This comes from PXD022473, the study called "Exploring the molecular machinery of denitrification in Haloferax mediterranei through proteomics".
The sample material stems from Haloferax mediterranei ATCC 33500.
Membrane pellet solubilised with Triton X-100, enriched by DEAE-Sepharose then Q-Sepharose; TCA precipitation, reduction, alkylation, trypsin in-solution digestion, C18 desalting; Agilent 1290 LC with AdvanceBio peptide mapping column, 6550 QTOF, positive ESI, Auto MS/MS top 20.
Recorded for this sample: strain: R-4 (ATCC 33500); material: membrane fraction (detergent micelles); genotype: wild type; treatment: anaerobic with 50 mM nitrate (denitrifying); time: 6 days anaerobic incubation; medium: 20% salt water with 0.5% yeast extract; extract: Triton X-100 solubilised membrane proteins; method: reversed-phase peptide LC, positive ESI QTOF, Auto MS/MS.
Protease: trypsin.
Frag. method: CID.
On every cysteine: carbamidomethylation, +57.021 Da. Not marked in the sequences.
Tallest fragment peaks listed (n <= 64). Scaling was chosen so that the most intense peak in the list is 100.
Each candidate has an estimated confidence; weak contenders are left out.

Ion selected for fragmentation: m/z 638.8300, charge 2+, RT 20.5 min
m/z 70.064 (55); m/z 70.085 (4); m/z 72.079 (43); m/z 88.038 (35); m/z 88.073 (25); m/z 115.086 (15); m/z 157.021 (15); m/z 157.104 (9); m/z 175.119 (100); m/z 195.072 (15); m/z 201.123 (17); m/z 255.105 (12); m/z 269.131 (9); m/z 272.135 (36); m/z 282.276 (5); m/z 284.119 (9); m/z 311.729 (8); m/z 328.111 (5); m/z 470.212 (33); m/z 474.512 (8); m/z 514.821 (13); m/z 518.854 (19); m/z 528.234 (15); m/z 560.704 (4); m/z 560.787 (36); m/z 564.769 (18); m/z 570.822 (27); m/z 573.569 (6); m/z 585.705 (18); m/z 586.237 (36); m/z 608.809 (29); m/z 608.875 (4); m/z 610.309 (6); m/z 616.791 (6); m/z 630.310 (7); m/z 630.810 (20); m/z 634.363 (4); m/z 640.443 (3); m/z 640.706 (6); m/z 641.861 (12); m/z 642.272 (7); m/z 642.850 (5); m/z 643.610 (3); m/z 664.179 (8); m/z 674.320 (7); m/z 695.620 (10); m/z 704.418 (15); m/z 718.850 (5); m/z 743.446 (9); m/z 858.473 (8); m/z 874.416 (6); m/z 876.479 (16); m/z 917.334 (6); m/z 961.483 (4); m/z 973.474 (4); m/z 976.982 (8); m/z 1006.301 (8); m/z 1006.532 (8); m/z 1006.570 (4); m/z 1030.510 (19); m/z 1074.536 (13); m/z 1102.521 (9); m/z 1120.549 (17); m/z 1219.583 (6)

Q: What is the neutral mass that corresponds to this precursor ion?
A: Subtract 1.00728 from the m/z and multiply the result by 2: 1275.645 Da.

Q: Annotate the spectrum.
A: 175.119 = y1, 72.079 = immonium V, 272.135 = b2, 560.787 = y10²⁺, 1120.549 = y10, 876.479 = y8, 255.105 = b2-NH3, 1102.521 = b10, 858.473 = y8-H2O, 630.310 = precursor-NH3²⁺, 674.320 = b6, 874.416 = b8

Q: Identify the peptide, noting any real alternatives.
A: RDETATVTVER
Match confidence: 98%
Could also be: none found

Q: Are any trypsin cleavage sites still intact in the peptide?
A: Yes; the enzyme missed 1, after R1.

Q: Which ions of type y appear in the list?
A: y1, y8 and y10.